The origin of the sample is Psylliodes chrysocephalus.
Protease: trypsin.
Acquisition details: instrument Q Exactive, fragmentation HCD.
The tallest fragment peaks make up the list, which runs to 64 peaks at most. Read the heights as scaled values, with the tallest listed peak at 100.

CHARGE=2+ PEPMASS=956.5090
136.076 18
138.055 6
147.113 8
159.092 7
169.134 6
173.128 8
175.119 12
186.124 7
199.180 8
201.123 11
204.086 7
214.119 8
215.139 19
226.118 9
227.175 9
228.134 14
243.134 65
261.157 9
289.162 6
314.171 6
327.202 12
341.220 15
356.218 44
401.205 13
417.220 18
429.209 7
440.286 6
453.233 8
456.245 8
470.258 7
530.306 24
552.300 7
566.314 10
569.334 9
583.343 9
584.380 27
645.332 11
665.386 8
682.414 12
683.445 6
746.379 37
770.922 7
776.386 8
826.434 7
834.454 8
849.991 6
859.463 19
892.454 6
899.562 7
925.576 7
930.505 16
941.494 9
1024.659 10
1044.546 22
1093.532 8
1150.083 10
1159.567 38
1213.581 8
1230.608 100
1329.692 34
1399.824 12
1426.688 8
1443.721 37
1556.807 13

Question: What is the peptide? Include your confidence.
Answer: LEILNVADNAITDIQNR - firm, 99%

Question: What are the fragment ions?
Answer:
1230.608: y11
243.134: b2
356.218: b3
1159.567: y10
746.379: y6
1443.721: y13
530.306: y4
1044.546: y9
859.463: y7
215.139: a2
417.220: y3
930.505: y8
341.220: int. ILN
228.134: int. LN
401.205: int. AITD
1556.807: y14
682.414: b6
175.119: y1
327.202: int. LNV
645.332: y5
566.314: b5-NH3
583.343: b5
227.175: int. IL
199.180: int. IL-CO
1213.581: y11-NH3
1426.688: y13-NH3
214.119: int. NV
665.386: b6-NH3
826.434: y15-H2O++
186.124: int. NV-CO
470.258: int. EILN
440.286: int. ILNV
289.162: y2

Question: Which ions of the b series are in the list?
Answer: b2, b3, b5 and b6.

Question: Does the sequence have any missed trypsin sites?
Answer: Zero.